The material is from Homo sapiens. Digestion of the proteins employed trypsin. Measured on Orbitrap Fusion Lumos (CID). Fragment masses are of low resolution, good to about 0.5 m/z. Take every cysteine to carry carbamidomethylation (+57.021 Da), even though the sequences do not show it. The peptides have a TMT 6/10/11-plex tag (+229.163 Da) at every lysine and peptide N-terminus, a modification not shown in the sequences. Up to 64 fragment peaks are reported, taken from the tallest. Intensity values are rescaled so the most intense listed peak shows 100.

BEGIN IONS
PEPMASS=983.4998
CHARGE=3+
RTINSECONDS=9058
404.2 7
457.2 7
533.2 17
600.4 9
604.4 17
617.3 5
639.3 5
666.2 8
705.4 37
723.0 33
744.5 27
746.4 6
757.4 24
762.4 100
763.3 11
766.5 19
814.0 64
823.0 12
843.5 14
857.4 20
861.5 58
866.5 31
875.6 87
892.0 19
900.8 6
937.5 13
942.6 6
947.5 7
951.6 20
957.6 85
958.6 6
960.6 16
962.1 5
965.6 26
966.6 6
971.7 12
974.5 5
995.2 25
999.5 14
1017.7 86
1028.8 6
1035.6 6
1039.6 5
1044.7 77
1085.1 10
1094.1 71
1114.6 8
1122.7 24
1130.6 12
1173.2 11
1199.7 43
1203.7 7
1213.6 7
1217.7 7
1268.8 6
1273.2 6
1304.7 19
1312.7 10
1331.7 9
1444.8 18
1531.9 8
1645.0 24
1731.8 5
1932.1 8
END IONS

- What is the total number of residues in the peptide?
  A total of 27 residues.

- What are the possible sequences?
  ALSGSTEPCAQLSISSIGVVGTAEDNR
Assignment confidence: very strong, 99%

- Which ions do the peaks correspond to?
  404.2: y3
533.2: y4
604.4: y5
705.4: y6
723.0: b12(2+)
746.4: b6
757.4: b13-H2O(2+)
762.4: y7
763.3: y7 M+1
766.5: b13(2+)
814.0: b14-H2O(2+)
823.0: b14(2+)
843.5: y8-H2O
857.4: b15-H2O(2+) or b7-H2O
861.5: y8
866.5: b15(2+)
875.6: b7
942.6: y9-H2O
957.6: b17-H2O(2+)
960.6: y9
995.2: b18(2+)
999.5: y10-H2O
1017.7: y10
1028.8: y20-H2O(2+)
1035.6: b19-H2O(2+)
1044.7: b19(2+)
1085.1: b20-H2O(2+)
1094.1: b20(2+)
1114.6: b9-H2O
1122.7: b21(2+)
1130.6: y11
1173.2: b22(2+)
1199.7: b23-H2O(2+) or y12-H2O
1203.7: b10
1217.7: y12
1273.2: b24(2+)
1304.7: y13
1331.7: b11
1444.8: b12
1531.9: b13
1645.0: b14
1731.8: b15
1932.1: b17

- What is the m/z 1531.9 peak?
  m/z 1531.9 is due to b13, that is, the first 13 residues (ALSGSTEPCAQLS), charge 1+.

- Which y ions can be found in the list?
  y3, y4, y5, y6, y7, y8, y9, y10, y11, y12 and y13.

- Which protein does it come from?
  D-dopachrome decarboxylase (DDT, P30046), residues 49 to 75 (shared; other genes: 1).

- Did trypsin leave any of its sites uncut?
  None present.